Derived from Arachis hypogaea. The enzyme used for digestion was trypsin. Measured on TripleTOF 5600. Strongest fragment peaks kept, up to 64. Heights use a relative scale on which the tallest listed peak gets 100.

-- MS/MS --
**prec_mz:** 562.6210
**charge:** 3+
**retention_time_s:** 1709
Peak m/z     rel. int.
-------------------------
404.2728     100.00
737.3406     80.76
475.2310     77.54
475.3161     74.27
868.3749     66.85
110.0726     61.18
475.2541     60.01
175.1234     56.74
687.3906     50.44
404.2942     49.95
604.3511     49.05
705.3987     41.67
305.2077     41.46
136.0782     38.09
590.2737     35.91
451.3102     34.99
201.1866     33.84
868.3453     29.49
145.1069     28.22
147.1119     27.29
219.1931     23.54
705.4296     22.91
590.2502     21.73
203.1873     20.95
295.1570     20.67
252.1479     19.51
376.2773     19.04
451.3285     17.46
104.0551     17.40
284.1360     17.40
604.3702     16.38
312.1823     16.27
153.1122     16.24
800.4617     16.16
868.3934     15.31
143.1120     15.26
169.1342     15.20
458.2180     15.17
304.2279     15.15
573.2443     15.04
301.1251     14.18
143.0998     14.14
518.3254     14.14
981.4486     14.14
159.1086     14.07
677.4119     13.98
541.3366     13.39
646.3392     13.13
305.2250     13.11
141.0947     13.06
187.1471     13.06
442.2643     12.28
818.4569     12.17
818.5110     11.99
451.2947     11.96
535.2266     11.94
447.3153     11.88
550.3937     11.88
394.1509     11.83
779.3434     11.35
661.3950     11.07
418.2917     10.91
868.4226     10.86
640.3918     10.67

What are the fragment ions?
immonium M 104.0551, immonium H 110.0726, immonium Y 136.0782, y2-NH3+ 295.1570, y2+ 312.1823, a2+ 447.3153, y3-NH3+ 458.2180, b2+ 475.3161, y4-NH3+ 573.2443, y4+ 590.2737, b3+ 604.3702, a4+ 677.4119, b4-H2O+ 687.3906, b4+ 705.3987, y5+ 737.3406, y6+ 868.3749, y7+ 981.4486

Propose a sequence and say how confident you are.
(itraq8)-VAETLMFDYHR (confidence 99%)

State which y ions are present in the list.
y2, y4, y5, y6 and y7.

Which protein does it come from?
UDP-glucuronate decarboxylase (Ahy_B03g068404, A0A445A9Z7), residues 940 to 950; it is shared, with other genes numbering 3.

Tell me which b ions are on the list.
b2, b3 and b4.

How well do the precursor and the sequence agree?
The m/z calculates to 562.6256, so the error is -8.2 ppm.